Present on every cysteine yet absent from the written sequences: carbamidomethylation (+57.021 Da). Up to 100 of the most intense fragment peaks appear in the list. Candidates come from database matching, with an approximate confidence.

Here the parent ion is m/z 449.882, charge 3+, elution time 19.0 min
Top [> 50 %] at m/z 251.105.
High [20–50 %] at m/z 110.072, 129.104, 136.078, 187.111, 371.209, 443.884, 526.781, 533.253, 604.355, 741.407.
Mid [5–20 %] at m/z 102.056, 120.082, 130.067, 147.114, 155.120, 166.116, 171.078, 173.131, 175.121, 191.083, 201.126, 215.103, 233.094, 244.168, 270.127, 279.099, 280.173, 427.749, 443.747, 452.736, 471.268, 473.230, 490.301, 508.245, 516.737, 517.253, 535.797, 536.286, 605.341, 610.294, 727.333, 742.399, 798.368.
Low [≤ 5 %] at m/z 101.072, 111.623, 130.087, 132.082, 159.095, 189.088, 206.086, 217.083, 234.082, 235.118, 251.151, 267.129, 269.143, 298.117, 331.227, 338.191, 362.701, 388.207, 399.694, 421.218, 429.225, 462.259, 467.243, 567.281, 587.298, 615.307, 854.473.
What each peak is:
* 110.07 = imm H
* 120.08 = imm F
* 175.12 = y1
* 187.11 = a2
* 215.10 = b2
* 267.13 = y4++
* 399.69 = y7++
* 473.23 = y8++
* 516.74 = y9++
* 533.25 = y4
* 727.33 = y6
* 798.37 = y7
Leading candidate: DVTSFAGHPCTR, 90%
Modified residues: only the fixed ones; Molecular formula: C56H86N18O19S; Calculated monoisotopic mass: 1346.6037 Da; Backbone bonds with an ion: 7 of 11; Species: Homo sapiens; Precursor neutral mass: 1346.624 Da; Residues whose order the peaks leave open: D1-V2, G7-H8, P9-T11

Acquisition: The biological material was derived from Homo sapiens. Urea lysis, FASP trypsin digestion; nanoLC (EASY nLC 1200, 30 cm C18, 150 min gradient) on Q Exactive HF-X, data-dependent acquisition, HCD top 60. Digestion of the proteins employed trypsin. MS/MS fragmentation: HCD.